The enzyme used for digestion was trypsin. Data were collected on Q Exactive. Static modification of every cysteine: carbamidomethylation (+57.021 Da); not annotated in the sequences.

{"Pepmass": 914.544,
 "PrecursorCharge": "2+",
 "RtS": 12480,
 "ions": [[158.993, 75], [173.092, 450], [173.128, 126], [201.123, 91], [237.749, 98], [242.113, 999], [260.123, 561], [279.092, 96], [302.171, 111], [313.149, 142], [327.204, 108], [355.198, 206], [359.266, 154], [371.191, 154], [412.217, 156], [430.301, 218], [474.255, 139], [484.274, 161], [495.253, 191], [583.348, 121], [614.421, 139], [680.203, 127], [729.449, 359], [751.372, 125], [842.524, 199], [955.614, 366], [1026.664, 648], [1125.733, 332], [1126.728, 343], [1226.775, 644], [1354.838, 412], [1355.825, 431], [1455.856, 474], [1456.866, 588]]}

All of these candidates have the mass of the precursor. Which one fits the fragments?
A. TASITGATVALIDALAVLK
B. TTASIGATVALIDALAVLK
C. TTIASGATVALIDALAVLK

The peptide is TASITGATVALIDALAVLK (A). Matching b and y ions: 14 for A, 11 for B and 11 for C.

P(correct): 0.99
Explained peaks: 359.266 y_3 | 430.301 y_4 | 614.421 y_6 | 729.449 y_7 | 842.524 y_8 | 955.614 y_9 | 1026.664 y_10 | 1125.733 y_11 | 1226.775 y_12 | 1354.838 y_14 | 1455.856 y_15 | 173.092 b_2 | 260.123 b_3 | 474.255 b_5 | 242.113 b_3-18 | 355.198 b_4-18 | 173.128 int. SI-28 | 201.123 int. SI | 302.171 int. SIT | 371.191 int. DALA | 1126.728 y_11 isotope | 1456.866 y_15 isotope